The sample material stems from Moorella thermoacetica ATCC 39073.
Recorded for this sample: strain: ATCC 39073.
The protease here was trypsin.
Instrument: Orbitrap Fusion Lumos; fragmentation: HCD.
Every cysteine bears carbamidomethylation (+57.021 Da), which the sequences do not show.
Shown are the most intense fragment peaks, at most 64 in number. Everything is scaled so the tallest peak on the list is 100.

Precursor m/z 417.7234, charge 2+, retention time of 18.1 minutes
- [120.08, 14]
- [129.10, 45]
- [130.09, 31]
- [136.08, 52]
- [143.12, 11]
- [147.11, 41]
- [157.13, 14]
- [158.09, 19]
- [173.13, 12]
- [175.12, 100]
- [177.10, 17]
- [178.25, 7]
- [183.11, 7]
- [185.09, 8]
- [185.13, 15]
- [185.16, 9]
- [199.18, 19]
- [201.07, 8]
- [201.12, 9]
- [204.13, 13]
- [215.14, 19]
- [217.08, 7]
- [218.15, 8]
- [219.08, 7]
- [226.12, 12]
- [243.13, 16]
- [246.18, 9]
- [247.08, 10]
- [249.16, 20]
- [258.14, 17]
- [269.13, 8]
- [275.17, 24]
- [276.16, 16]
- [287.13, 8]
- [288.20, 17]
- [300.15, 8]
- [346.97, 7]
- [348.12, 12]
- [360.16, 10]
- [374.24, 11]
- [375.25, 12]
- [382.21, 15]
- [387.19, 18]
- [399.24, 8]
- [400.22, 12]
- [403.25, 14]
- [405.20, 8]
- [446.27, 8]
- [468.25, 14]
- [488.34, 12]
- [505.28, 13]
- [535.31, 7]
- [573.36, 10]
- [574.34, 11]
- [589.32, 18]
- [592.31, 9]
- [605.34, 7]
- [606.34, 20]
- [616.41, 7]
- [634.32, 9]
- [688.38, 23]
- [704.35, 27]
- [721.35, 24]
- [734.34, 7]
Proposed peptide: LSEMVAGK
How sure: firm
Mods: none | Intensity explained: 28% | Backbone bonds with an ion: 7 of 7 | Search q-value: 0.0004 | Neutral mass: 833.432 Da | Residues the ladder does not order: none
Ion assignments: 129.10 = y1-H2O; 147.11 = y1; 130.09 = y1-NH3; 275.17 = y3; 721.35 = y7; 258.14 = y3-NH3; 204.13 = y2; 505.28 = y5; 173.13 = a2; 348.12 = internal SEM; 374.24 = y4; 360.16 = internal EMV; 634.32 = y6; 201.12 = b2; 183.11 = b2-H2O